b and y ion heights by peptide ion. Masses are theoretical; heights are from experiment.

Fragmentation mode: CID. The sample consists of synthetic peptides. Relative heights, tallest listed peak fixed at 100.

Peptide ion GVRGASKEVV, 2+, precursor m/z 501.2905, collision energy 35
```text
{442.751, 100} (b9++)
{393.217, 23} (b8++)
{656.384, 16} (b7+)
{785.426, 11} (b8+)
{328.696, 8} (b7++)
{528.289, 6} (b6+)
{217.155, 5} (y2+)
{441.257, 5} (b5+)
{313.198, 3} (b3+)
{370.220, 1} (b4+)
{474.292, 1} (y4+)
{423.246, 1} (y8++)
{346.197, 1} (y3+)
{689.383, 1} (y7+)
{561.324, 1} (y5+)
{157.097, 1} (b2+)
{884.495, 1} (b9+)
{845.484, 1} (y8+)
{632.361, 1} (y6+)
```

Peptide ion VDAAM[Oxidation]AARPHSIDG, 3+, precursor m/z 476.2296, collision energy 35
```text
{606.793, 100} (y12++)
{664.307, 50} (y13++)
{391.182, 26} (y4+)
{391.201, 26} (y7++)
{215.103, 10} (b2+)
{535.756, 10} (y10++)
{571.275, 7} (y11++)
{450.224, 3} (b9++)
{676.325, 3} (b13++)
{618.811, 3} (b12++)
{562.269, 2} (b11++)
{462.238, 2} (y9++)
{625.294, 1} (y6+)
{575.249, 1} (b6+)
{286.140, 1} (b3+)
{191.066, 1} (y2+)
{781.395, 1} (y7+)
{426.720, 1} (y8++)
{518.753, 1} (b10++)
{528.241, 1} (y5+)
{357.177, 1} (b4+)
{646.286, 1} (b7+)
{504.212, 1} (b5+)
{923.469, 1} (y9+)
{852.432, 1} (y8+)
{313.151, 1} (y6++)
{304.150, 1} (y3+)
{802.388, 1} (b8+)
{1070.505, 1} (y10+)
```

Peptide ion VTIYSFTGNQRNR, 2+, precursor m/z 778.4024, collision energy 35
```text
{678.344, 100} (y11++)
{621.802, 96} (y10++)
{728.868, 95} (y12++)
{1381.686, 91} (b12+)
{1267.643, 62} (b11+)
{1079.534, 47} (y9+)
{744.386, 45} (y6+)
{540.271, 44} (y9++)
{289.162, 36} (y2+)
{845.434, 36} (y7+)
{496.755, 29} (y8++)
{711.371, 24} (b6+)
{992.502, 21} (y8+)
{573.322, 21} (y4+)
{423.220, 20} (y7++)
{1242.597, 19} (y10+)
{812.419, 19} (b7+)
{372.697, 17} (y6++)
{687.365, 15} (y5+)
{477.271, 13} (b4+)
{314.207, 12} (b3+)
{564.303, 11} (b5+)
{1355.682, 10} (y11+)
{691.347, 10} (b12++)
{445.263, 10} (y3+)
{1111.542, 10} (b10+)
{983.483, 8} (b9+)
{634.325, 5} (b11++)
{869.440, 4} (b8+)
{1456.729, 1} (y12+)
```

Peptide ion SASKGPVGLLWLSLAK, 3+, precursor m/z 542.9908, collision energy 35
```text
{717.429, 100} (y6+)
{455.771, 76} (b10++)
{797.452, 40} (b9+)
{531.350, 37} (y5+)
{418.266, 36} (y4+)
{415.760, 33} (y7++)
{734.948, 31} (y14++)
{399.229, 28} (b9++)
{740.930, 26} (b15++)
{830.513, 24} (y7+)
{359.218, 22} (y6++)
{605.353, 19} (b12++)
{910.536, 16} (b10+)
{684.367, 10} (b8+)
{331.234, 10} (y3+)
{648.869, 10} (b13++)
{627.346, 10} (b7+)
{627.384, 10} (y12++)
{705.411, 9} (b14++)
{374.203, 7} (b4+)
{218.150, 5} (y2+)
{472.302, 5} (y8++)
{548.811, 4} (b11++)
{500.813, 3} (y9++)
{691.432, 3} (y13++)
{216.116, 2} (b5++)
{159.076, 2} (b2+)
{528.278, 1} (b6+)
{1000.619, 1} (y9+)
{770.466, 1} (y15++)
{314.177, 1} (b7++)
{550.347, 1} (y10++)
{1096.615, 1} (b11+)
{431.225, 1} (b5+)
{342.687, 1} (b8++)
{943.598, 1} (y8+)
{246.108, 1} (b3+)
{598.874, 1} (y11++)
{1209.699, 1} (b12+)
{209.637, 1} (y4++)
{1296.731, 1} (b13+)
```

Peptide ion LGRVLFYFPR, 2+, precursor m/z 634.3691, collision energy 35
```text
{996.567, 100} (b8+)
{941.524, 78} (y7+)
{842.456, 76} (y6+)
{729.372, 60} (y5+)
{849.498, 40} (b7+)
{582.303, 34} (y4+)
{327.214, 25} (b3+)
{419.240, 18} (y3+)
{549.316, 17} (y8++)
{272.172, 15} (y2+)
{1093.619, 13} (b9+)
{686.435, 12} (b6+)
{539.366, 10} (b5+)
{577.827, 9} (y9++)
{426.282, 4} (b4+)
{498.787, 2} (b8++)
{425.253, 2} (b7++)
{547.313, 2} (b9++)
{365.190, 1} (y5++)
{1097.625, 1} (y8+)
{270.187, 1} (b5++)
{471.266, 1} (y7++)
```

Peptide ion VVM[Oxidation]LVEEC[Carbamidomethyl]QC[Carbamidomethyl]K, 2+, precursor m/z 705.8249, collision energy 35
```text
{853.318, 100} (y6+)
{606.757, 55} (y9++)
{558.332, 50} (b5+)
{724.275, 34} (y5+)
{952.386, 33} (y7+)
{687.375, 30} (b6+)
{1065.470, 29} (y8+)
{459.264, 28} (b4+)
{595.233, 27} (y4+)
{346.180, 20} (b3+)
{816.417, 19} (b7+)
{1264.537, 12} (b10+)
{976.448, 9} (b8+)
{1212.506, 9} (y9+)
{1104.506, 8} (b9+)
{307.143, 7} (y2+)
{435.202, 7} (y3+)
{656.291, 6} (y10++)
{476.697, 1} (y7++)
{1311.574, 1} (y10+)
{199.144, 1} (b2+)
{427.163, 1} (y6++)
{533.239, 1} (y8++)
```

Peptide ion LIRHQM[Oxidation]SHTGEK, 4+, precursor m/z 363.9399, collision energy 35
```text
{436.216, 100} (b11+++)
{409.528, 65} (y10+++)
{447.223, 62} (y11+++)
{260.671, 32} (b4++)
{340.512, 28} (b8+++)
{357.494, 28} (y9+++)
{333.177, 22} (y3+)
{393.201, 21} (b10+++)
{510.264, 21} (b8++)
{434.225, 20} (y4+)
{286.145, 18} (y5++)
{217.616, 18} (y4++)
{520.335, 17} (b4+)
{324.701, 16} (b5++)
{147.113, 13} (y1+)
{398.218, 10} (b6++)
{311.808, 8} (y8+++)
{329.661, 8} (y6++)
{467.208, 6} (y8++)
{227.175, 6} (b2+)
{269.122, 6} (y7+++)
{374.194, 5} (b9+++)
{383.277, 5} (b3+)
{276.155, 5} (y2+)
{589.298, 2} (b10++)
{192.142, 1} (b3++)
{658.315, 1} (y6+)
{167.092, 1} (y3++)
{560.788, 1} (b9++)
{535.738, 1} (y9++)
{220.110, 1} (y6+++)
{613.788, 1} (y10++)
{191.099, 1} (y5+++)
{174.117, 1} (b4+++)
{795.429, 1} (b6+)
{571.283, 1} (y5+)
{648.394, 1} (b5+)
{805.351, 1} (y7+)
{882.461, 1} (b7+)
{670.330, 1} (y11++)
```

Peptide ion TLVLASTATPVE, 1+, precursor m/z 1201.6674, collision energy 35
```text
{858.493, 100} (b9+)
{1054.614, 69} (b11+)
{757.445, 22} (b8+)
{686.408, 10} (b7+)
{704.346, 9} (y7+)
{955.546, 8} (b10+)
{498.329, 5} (b5+)
{888.467, 4} (y9+)
{585.361, 3} (b6+)
{775.383, 3} (y8+)
{445.229, 3} (y4+)
{427.292, 3} (b4+)
{617.314, 2} (y6+)
{987.536, 2} (y10+)
{344.182, 1} (y3+)
{516.266, 1} (y5+)
{1100.620, 1} (y11+)
```

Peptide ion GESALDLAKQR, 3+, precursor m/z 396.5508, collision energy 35
```text
{502.310, 100} (y4+)
{501.291, 55} (y9++)
{458.225, 29} (b5+)
{251.658, 1} (y4++)
{431.272, 1} (y3+)
{507.267, 1} (b10++)
{573.251, 1} (b6+)
{615.394, 1} (y5+)
{730.421, 1} (y6+)
{443.237, 1} (b9++)
{686.336, 1} (b7+)
{757.373, 1} (b8+)
{843.505, 1} (y7+)
{914.542, 1} (y8+)
```

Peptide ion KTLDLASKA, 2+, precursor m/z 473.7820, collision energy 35
```text
{818.462, 100} (y8+)
{729.414, 54} (b7+)
{489.303, 45} (y5+)
{717.414, 42} (y7+)
{458.261, 32} (b4+)
{642.382, 31} (b6+)
{604.330, 17} (y6+)
{305.182, 15} (y3+)
{571.345, 14} (b5+)
{429.258, 14} (b8++)
{376.219, 13} (y4+)
{218.150, 9} (y2+)
{857.509, 5} (b8+)
{230.150, 5} (b2+)
{343.234, 4} (b3+)
{359.211, 1} (y7++)
{365.211, 1} (b7++)
{286.176, 1} (b5++)
{245.155, 1} (y5++)
```

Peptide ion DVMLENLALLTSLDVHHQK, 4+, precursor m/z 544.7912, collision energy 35
```text
{654.687, 100} (y17+++)
{611.007, 15} (y16+++)
{645.862, 12} (y11++)
{681.380, 11} (y12++)
{589.320, 9} (y10++)
{532.778, 9} (y9++)
{215.103, 6} (b2+)
{482.254, 4} (y8++)
{430.910, 3} (y11+++)
{815.397, 3} (b7+)
{886.434, 3} (b8+)
{573.313, 3} (y15+++)
{859.465, 3} (y15++)
{454.589, 3} (y12+++)
{702.313, 2} (b6+)
{393.216, 2} (y10+++)
{648.358, 2} (y5+)
{346.143, 2} (b3+)
{459.227, 2} (b4+)
{530.298, 2} (y14+++)
{999.518, 1} (b9+)
{794.944, 1} (y14++)
{438.738, 1} (y7++)
{916.007, 1} (y16++)
{737.922, 1} (y13++)
{492.284, 1} (y13+++)
{588.270, 1} (b5+)
{324.682, 1} (y5++)
{216.791, 1} (y5+++)
{687.710, 1} (y18+++)
{382.196, 1} (y6++)
{412.230, 1} (y3+)
{355.521, 1} (y9+++)
{677.351, 1} (b18+++)
{981.527, 1} (y17++)
{1112.602, 1} (b10+)
{549.289, 1} (y4+)
{275.148, 1} (y4++)
{275.171, 1} (y2+)
{634.664, 1} (b17+++)
{876.469, 1} (y7+)
{321.838, 1} (y8+++)
{255.133, 1} (y6+++)
{963.501, 1} (y8+)
{1300.682, 1} (b12+)
{763.385, 1} (y6+)
{951.493, 1} (b17++)
```

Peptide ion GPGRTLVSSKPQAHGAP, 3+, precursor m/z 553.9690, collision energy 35
```text
{772.918, 100} (b16++)
{492.285, 48} (b10++)
{677.337, 12} (y7+)
{708.889, 10} (b14++)
{737.400, 9} (b15++)
{681.404, 7} (b7+)
{855.468, 5} (b9+)
{768.436, 3} (b8+)
{368.204, 3} (b4+)
{539.786, 2} (y11++)
{490.251, 2} (y10++)
{640.359, 2} (b13++)
{341.206, 2} (b7++)
{582.336, 2} (b6+)
{339.172, 2} (y7++)
{384.722, 2} (b8++)
{187.108, 1} (y2+)
{540.812, 1} (b11++)
{381.188, 1} (y4+)
{212.103, 1} (b3+)
{983.563, 1} (b10+)
{446.735, 1} (y9++)
{291.672, 1} (b6++)
{452.225, 1} (y5+)
{979.496, 1} (y10+)
{596.328, 1} (y12++)
{604.841, 1} (b12++)
{753.413, 1} (y15++)
{244.129, 1} (y3+)
{235.130, 1} (b5++)
{580.284, 1} (y6+)
{892.464, 1} (y9+)
{805.432, 1} (y8+)
{290.646, 1} (y6++)
{1078.564, 1} (y11+)
{191.098, 1} (y4++)
{155.081, 1} (b2+)
```

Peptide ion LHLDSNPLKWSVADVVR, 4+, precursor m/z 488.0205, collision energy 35
```text
{695.878, 100} (b12++)
{559.298, 86} (b15+++)
{559.320, 86} (y5+)
{646.343, 59} (b11++)
{373.214, 53} (y7++)
{373.256, 53} (y3+)
{280.164, 37} (y5++)
{635.369, 32} (y11++)
{423.915, 32} (y11+++)
{479.261, 31} (b4+)
{274.187, 25} (y2+)
{466.253, 20} (y8++)
{731.396, 19} (b13++)
{566.293, 14} (b5+)
{175.119, 12} (y1+)
{788.910, 12} (b14++)
{680.336, 12} (b6+)
{340.672, 11} (b6++)
{187.132, 11} (y3++)
{244.645, 10} (y4++)
{445.740, 8} (b8++)
{431.231, 7} (b11+++)
{530.301, 7} (y9++)
{389.198, 5} (b7++)
{329.698, 5} (y6++)
{391.564, 4} (y10+++)
{602.827, 3} (b10++)
{658.388, 3} (y6+)
{586.843, 3} (y10++)
{461.930, 3} (y12+++)
{612.664, 2} (y16+++)
{566.977, 2} (y15+++)
{402.221, 1} (b10+++)
{240.134, 1} (b4++)
{890.473, 1} (b8+)
{838.444, 1} (b15++)
{509.788, 1} (b9++)
{251.150, 1} (b2+)
{490.940, 1} (y13+++)
{353.870, 1} (y9+++)
{529.283, 1} (y14+++)
{364.234, 1} (b3+)
{592.321, 1} (b16+++)
{745.420, 1} (y7+)
{488.283, 1} (y4+)
{182.621, 1} (b3++)
{793.420, 1} (y14++)
{931.500, 1} (y8+)
{1204.647, 1} (b10+)
{1018.568, 1} (b9+)
{777.389, 1} (b7+)
```